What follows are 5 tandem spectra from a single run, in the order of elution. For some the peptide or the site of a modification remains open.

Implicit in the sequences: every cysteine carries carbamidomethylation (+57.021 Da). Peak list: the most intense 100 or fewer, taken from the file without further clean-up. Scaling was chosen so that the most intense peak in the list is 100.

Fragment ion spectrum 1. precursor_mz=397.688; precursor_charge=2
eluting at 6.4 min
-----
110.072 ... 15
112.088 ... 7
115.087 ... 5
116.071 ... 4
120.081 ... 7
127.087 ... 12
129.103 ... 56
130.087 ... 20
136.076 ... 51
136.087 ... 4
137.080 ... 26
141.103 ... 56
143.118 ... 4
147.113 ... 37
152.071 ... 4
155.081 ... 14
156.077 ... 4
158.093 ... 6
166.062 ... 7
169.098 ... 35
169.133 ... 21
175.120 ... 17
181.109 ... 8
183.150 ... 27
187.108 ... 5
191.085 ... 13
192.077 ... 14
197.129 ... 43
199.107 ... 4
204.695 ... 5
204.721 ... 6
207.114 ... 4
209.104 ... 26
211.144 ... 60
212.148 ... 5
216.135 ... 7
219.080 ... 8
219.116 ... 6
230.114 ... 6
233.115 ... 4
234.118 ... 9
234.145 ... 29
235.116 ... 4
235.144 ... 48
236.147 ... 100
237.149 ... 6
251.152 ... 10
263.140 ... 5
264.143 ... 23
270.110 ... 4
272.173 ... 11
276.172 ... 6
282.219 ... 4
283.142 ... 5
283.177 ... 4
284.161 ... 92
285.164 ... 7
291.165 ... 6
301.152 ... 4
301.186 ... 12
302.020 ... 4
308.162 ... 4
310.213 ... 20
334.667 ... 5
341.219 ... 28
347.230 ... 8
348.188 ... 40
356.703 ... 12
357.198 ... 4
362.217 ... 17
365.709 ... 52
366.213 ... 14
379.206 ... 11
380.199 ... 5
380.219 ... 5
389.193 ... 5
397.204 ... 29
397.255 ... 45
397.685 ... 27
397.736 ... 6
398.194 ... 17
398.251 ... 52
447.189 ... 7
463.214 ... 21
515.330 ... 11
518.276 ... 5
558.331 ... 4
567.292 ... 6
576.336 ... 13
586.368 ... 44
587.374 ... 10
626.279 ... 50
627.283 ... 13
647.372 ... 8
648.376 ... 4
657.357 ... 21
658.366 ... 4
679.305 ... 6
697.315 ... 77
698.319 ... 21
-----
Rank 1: PAYDGGSK
Chance of being right: 99%
Share of listed intensity explained: 30% | Source protein: Titin (TTN, Q8WZ42) | Observed mass: 793.361 Da | Stretches of unproven order: none
Fragment ions: 697.315: y7; 141.103: a2; 129.103: y1-H2O; 136.076: immonium Y; 626.279: y6; 348.188: y4; 147.113: y1; 169.098: b2; 234.145: y2; 463.214: y5; 698.319: y7 M+1; 130.087: y1-NH3; 627.283: y6 M+1; 216.135: y2-H2O; 447.189: b4; 291.165: y3; 679.305: y7-H2O

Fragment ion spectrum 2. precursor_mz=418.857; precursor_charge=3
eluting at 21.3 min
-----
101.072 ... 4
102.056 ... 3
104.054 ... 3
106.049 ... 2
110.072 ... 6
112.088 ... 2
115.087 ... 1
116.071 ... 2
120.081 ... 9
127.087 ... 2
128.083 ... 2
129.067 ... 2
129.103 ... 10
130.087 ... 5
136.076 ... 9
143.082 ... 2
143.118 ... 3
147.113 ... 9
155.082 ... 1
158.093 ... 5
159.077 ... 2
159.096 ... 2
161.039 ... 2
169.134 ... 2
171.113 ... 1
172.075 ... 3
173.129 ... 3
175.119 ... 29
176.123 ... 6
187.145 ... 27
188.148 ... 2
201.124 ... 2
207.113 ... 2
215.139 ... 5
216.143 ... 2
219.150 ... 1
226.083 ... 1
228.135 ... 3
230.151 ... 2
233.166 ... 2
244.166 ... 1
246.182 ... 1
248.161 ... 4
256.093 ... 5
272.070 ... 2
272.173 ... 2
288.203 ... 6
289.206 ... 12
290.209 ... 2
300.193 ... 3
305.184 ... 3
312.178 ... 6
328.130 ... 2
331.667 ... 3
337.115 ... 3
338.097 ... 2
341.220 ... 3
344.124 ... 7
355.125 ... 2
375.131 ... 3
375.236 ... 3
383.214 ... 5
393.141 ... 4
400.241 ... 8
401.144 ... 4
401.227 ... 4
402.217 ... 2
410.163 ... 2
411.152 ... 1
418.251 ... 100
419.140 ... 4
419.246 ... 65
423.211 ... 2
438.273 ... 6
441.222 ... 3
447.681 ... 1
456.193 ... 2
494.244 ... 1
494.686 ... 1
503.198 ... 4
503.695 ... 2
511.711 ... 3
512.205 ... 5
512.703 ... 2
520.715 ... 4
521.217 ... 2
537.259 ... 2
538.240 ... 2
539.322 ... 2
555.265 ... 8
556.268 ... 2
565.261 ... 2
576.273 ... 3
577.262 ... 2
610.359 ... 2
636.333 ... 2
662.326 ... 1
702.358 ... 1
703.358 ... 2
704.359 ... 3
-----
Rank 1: TLED[Dehydrated]QMNEHR
Chance of being right: 85%
Share of listed intensity explained: 28% | Source protein: Myosin-7 (MYH7, P12883) | Observed mass: 1253.549 Da | Stretches of unproven order: D4-M6
Fragment ions: 175.119: y1; 187.145: a2; 555.265: y4; 312.178: y2; 110.072: immonium H; 176.123: y1 M+1; 158.093: y1-NH3; 512.205: y8-NH3(2+); 215.139: b2; 520.715: y8(2+); 101.072: immonium Q; 337.115: int. ED[Dehydrated]Q-H2O; 104.054: immonium M; 441.222: y3; 102.056: immonium E; 375.131: int. MNE; 511.711: y8-H2O(2+); 521.217: y8(2+) M+1; 112.088: immonium R-NH3; 512.703: y8-NH3(2+) M+1; 188.148: a2 M+1; 537.259: y4-H2O; 423.211: y3-H2O; 577.262: y9(2+); 355.125: int. ED[Dehydrated]Q; 216.143: b2 M+1; 538.240: y4-NH3; 556.268: y4 M+1; 456.193: y7(2+); 447.681: y7-NH3(2+)

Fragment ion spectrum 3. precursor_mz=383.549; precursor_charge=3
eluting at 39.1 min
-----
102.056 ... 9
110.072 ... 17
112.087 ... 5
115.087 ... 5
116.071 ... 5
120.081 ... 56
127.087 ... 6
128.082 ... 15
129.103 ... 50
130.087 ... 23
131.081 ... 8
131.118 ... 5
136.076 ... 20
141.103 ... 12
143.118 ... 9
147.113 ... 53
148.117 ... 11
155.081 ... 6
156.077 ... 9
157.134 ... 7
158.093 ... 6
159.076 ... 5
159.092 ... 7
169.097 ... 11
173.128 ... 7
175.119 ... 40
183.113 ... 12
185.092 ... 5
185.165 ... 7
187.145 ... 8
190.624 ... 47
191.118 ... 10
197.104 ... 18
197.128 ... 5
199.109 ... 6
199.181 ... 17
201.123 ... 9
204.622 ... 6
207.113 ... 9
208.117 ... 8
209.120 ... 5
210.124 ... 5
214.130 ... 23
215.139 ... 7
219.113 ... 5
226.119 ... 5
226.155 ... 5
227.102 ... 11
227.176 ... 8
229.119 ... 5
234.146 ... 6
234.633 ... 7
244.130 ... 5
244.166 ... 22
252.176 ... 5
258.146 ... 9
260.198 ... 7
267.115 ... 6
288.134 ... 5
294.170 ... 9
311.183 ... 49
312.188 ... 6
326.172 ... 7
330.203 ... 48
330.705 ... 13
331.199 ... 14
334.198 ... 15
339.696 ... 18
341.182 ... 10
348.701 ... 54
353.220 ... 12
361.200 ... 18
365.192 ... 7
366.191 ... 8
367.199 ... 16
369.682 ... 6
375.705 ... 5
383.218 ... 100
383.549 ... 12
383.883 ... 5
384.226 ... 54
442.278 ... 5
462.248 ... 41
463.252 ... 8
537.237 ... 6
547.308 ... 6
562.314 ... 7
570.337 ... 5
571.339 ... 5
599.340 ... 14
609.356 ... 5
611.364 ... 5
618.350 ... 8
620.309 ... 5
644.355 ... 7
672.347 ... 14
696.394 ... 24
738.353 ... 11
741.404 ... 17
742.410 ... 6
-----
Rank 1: GRPPPT[Dehydrated]VTWR
Chance of being right: 85%
Share of listed intensity explained: 19% | Observed mass: 1147.625 Da | Stretches of unproven order: G1-R2, T6-V7
Fragment ions: 311.183: b3; 462.248: y3; 175.119: y1; 214.130: b2; 197.104: b2-NH3; 361.200: y2; 741.404: y6; 383.549: prec(3+); 463.252: y3 M+1; 159.092: immonium W; 644.355: y5; 158.093: y1-NH3; 204.622: b4(2+); 312.188: b3 M+1; 742.410: y6 M+1; 383.883: prec(3+) M+1; 112.087: immonium R-NH3

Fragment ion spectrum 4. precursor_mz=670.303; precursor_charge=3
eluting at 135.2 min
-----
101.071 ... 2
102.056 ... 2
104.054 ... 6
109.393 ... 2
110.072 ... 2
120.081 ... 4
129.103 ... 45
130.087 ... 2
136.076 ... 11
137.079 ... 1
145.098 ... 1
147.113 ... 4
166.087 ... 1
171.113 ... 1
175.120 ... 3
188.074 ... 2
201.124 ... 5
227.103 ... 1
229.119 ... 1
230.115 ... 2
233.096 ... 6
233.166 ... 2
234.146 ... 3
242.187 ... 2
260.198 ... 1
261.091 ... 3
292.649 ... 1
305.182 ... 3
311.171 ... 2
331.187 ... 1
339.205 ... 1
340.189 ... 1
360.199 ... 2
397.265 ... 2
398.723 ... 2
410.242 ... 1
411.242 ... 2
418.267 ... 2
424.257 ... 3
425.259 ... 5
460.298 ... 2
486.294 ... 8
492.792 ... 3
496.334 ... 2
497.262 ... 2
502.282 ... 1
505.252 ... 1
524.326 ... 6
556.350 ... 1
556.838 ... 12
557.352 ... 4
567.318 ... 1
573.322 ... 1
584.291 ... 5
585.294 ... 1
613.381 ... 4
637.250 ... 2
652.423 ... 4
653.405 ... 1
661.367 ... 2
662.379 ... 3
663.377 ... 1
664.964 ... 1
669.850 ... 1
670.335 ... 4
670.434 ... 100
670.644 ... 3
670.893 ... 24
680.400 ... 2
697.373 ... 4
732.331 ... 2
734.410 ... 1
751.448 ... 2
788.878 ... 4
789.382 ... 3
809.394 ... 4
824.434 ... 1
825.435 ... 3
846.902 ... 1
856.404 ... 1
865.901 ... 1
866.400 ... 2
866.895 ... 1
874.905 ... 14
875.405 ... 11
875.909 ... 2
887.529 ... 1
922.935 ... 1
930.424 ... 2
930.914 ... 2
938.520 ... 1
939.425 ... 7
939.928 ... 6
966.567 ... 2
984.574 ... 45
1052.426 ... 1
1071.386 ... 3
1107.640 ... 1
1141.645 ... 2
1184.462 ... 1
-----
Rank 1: MEGDLNEMEIQLSHANR, carrying a sodium ion in place of a proton (+21.982 Da) at an undetermined site
Chance of being right: 90%
Observed mass: 2007.887 Da
Fragment ions: 874.905: y15(2+); 875.405: y15(2+) M+1; 939.425: y16(2+); 939.928: y16(2+) M+1; 104.054: immonium M; 233.096: a2; 584.291: y5; 697.373: y6; 788.878: y13(2+); 261.091: b2; 1071.386: b9; 825.435: y7; 175.120: y1; 789.382: y13(2+) M+1; 732.331: y12(2+); 875.909: y15(2+) M+2; 360.199: y3; 497.262: y4; 866.400: y15-NH3(2+); 930.424: y16-H2O(2+); 930.914: y16-NH3(2+); 101.071: immonium Q; 102.056: immonium E; 110.072: immonium H; 938.520: y8; 340.189: y6-H2O(2+); 865.901: y15-H2O(2+); 585.294: y5 M+1; 292.649: y5(2+); 1184.462: b10; 866.895: y15-NH3(2+) M+1

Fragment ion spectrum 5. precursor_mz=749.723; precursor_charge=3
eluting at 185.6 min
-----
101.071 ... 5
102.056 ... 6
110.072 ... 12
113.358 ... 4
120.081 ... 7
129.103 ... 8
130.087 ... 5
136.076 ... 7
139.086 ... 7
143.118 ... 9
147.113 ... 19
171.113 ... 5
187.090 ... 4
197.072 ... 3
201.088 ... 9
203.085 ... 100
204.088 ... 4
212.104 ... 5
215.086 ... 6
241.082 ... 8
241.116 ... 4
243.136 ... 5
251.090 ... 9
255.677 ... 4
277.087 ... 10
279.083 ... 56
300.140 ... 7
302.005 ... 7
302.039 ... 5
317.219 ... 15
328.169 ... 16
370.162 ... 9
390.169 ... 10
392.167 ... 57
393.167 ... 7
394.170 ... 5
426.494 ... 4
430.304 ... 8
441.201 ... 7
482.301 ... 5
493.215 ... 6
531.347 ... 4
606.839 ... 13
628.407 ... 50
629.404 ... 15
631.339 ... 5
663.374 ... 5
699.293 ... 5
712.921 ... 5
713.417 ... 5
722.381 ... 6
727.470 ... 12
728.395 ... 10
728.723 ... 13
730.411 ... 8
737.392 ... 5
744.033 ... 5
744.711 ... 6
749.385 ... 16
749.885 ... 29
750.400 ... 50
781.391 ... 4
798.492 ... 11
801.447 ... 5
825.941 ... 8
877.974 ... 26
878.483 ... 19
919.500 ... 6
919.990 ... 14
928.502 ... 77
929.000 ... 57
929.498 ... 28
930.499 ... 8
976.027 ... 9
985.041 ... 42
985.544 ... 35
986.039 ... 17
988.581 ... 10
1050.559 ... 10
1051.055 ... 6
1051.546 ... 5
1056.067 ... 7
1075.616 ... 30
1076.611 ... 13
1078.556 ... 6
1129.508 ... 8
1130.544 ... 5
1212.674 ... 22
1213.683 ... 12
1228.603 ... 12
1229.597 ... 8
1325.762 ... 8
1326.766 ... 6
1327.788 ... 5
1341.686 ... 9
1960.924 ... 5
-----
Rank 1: M[Oxidation]MITSQDVLHSW[Trp->Kynurenin]AVPTLGLK
Chance of being right: 65%
Competing matches: MM[Oxidation]ITSQDVLHSW[Trp->Kynurenin]AVPTLGLK (prob. 20%)
Source protein: Cytochrome c oxidase subunit 2 (MT-CO2, P00403) | Observed mass: 2246.147 Da
Fragment ions under the best match: 928.502: y17(2+); 392.167: b3; 929.000: y17(2+) M+1; 279.083: b2; 628.407: y6; 985.041: y18(2+); 985.544: y18(2+) M+1; 1075.616: y10; 929.498: y17(2+) M+2; 877.974: y16(2+); 1212.674: y11; 878.483: y16(2+) M+1; 147.113: y1; 986.039: y18(2+) M+2; 328.169: b3-CH4SO; 317.219: y3; 629.404: y6 M+1; 919.990: y17-NH3(2+); 728.723: prec-CH4SO(3+) M+1; 606.839: y11(2+); 1076.611: y10 M+1; 1213.683: y11 M+1; 727.470: y7; 110.072: immonium H; 728.395: prec-CH4SO(3+); 1050.559: y19(2+); 988.581: y9; 251.090: a2; 976.027: y18-H2O(2+); 143.118: int. AV-CO; 1325.762: y12; 430.304: y4; 825.941: y15-NH3(2+); 129.103: y1-H2O; 393.167: b3 M+1; 1051.055: y19(2+) M+1; 1326.766: y12 M+1; 919.500: y17-H2O(2+); 493.215: b4; 215.086: b2-CH4SO; 171.113: int. AV; 663.374: y12(2+); 130.087: y1-NH3; 482.301: int. PTLGL; 712.921: y13(2+); 101.071: immonium Q; 713.417: y13(2+) M+1; 531.347: y5

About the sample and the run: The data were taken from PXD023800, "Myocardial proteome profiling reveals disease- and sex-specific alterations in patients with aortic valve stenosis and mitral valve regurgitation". The sample was prepared from Homo sapiens. Left ventricular myocardial biopsies from patients with aortic valve stenosis, mitral valve regurgitation and healthy donor hearts were profiled by label-free proteomics to find disease- and sex-specific protein changes. Individual samples were measured on an Orbitrap Fusion, and a pooled reference peptide mix from all groups was measured on a Q Exactive HF-X. Sample conditions: run type: pooled QC; method: Q Exactive HF-X, label-free data-dependent acquisition, unfractionated. The peptides come from proteins digested with trypsin. Precursors were fragmented using HCD.